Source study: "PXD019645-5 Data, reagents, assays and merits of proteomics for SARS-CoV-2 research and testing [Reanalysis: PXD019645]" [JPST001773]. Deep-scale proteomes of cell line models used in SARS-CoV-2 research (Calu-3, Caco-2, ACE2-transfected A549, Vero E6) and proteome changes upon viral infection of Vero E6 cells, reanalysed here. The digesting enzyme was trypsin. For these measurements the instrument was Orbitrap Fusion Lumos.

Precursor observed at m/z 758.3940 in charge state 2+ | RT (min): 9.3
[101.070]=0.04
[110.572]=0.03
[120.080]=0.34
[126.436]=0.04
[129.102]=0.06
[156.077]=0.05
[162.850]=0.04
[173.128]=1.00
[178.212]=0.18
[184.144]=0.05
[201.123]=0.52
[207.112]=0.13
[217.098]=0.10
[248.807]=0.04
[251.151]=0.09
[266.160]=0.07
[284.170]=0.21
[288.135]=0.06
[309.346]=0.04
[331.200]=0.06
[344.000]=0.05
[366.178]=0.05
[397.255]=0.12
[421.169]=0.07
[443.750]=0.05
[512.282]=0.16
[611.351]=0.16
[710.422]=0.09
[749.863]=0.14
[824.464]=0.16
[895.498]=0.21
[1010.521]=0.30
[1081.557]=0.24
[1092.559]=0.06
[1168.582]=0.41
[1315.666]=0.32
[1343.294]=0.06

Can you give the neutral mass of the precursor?
1514.773 Da, the result of (m/z minus 1.00728) times 2.

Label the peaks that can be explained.
284.170: y2; 397.255: y3; 512.282: y4; 611.351: y5; 710.422: y6; 824.464: y7; 895.498: y8; 1010.521: y9; 1081.557: y10; 1168.582: y11; 1315.666: y12; 201.123: b2; 129.102: y1-H2O; 266.160: y2-H2O; 173.128: a2; 251.151: int LH; 366.178: int DLH; 421.169: int FSAD; 120.080: imm F

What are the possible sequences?
TVFSADANVVDLHK (secure)

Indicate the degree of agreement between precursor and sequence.
Error in ppm: +0.4 (calculated m/z 758.3937).

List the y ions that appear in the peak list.
y2, y3, y4, y5, y6, y7, y8, y9, y10, y11 and y12.